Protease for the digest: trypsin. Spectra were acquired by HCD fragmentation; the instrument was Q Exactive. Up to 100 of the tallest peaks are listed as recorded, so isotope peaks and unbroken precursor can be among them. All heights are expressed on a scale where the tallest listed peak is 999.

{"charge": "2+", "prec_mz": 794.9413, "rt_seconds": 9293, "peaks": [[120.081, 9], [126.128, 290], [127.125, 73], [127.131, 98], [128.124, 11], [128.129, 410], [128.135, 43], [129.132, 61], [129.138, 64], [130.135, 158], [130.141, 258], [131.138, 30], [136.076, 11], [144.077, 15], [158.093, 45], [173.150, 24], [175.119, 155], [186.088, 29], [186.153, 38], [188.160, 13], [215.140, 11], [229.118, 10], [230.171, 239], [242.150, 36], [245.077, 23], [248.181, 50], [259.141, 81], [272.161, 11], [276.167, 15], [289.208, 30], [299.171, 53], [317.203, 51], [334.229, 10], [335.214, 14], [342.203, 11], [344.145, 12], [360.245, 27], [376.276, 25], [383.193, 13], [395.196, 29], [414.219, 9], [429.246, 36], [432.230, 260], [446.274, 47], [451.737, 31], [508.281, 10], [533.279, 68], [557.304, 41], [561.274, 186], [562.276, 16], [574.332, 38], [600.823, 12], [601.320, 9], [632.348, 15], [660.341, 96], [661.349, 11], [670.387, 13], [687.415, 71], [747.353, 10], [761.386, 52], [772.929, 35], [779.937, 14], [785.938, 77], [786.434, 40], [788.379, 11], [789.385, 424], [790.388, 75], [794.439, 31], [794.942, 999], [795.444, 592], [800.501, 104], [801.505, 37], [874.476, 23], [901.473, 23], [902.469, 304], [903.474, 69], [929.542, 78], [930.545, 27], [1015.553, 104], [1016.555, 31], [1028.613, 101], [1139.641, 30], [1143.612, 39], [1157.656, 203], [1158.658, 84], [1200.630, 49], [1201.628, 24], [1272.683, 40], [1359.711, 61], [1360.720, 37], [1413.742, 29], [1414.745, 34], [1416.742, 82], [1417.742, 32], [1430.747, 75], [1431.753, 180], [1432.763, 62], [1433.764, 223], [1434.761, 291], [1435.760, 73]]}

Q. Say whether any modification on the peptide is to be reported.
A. Yes. What should be reported: a TMT 6/10/11-plex tag on the N-terminus.

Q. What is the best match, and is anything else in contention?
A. (tmt)-SDEVEIIQGLTR 99%

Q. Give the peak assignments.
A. [(126.128, "reporter ion"), (127.125, "reporter ion"), (127.131, "reporter ion"), (128.124, "reporter ion"), (128.129, "reporter ion"), (128.135, "reporter ion"), (129.132, "reporter ion"), (129.138, "reporter ion"), (130.135, "reporter ion"), (130.141, "reporter ion"), (131.138, "reporter ion"), (158.093, "y_1-NH3"), (175.119, "y_1"), (186.088, "internal QG"), (215.140, "internal LT"), (229.118, "internal EV"), (230.171, "tag ion"), (242.150, "internal IQ"), (245.077, "internal DE"), (259.141, "y_2-NH3"), (272.161, "internal GLT"), (276.167, "y_2"), (289.208, "a_1"), (299.171, "internal IQG"), (317.203, "b_1"), (342.203, "internal VEI"), (344.145, "internal DEV"), (414.219, "b_2-H2O"), (429.246, "y_4-NH3"), (432.230, "b_2"), (446.274, "y_4"), (533.279, "a_3"), (557.304, "y_5-NH3"), (561.274, "b_3"), (562.276, "b_3 13C"), (574.332, "y_5"), (632.348, "a_4"), (660.341, "b_4"), (661.349, "b_4 13C"), (670.387, "y_6-NH3"), (687.415, "y_6"), (761.386, "a_5"), (785.938, "precursor-H2O^2+"), (786.434, "precursor-H2O^2+ 13C"), (789.385, "b_5"), (790.388, "b_5 13C"), (794.942, "precursor^2+"), (795.444, "precursor^2+ 13C"), (800.501, "y_7"), (801.505, "y_7 13C"), (874.476, "a_6"), (902.469, "b_6"), (903.474, "b_6 13C"), (929.542, "y_8"), (930.545, "y_8 13C"), (1015.553, "b_7"), (1016.555, "b_7 13C"), (1028.613, "y_9"), (1139.641, "y_10-H2O"), (1143.612, "b_8"), (1157.656, "y_10"), (1158.658, "y_10 13C"), (1200.630, "b_9"), (1201.628, "b_9 13C"), (1272.683, "y_11")]

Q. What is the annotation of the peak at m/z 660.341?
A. The signal at m/z 660.341 is annotated b_4: the first 4 residues (SDEV), charge 1+.

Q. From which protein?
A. Collagen alpha-1(VI) chain (COL6A1, P12109), residues 94 to 105.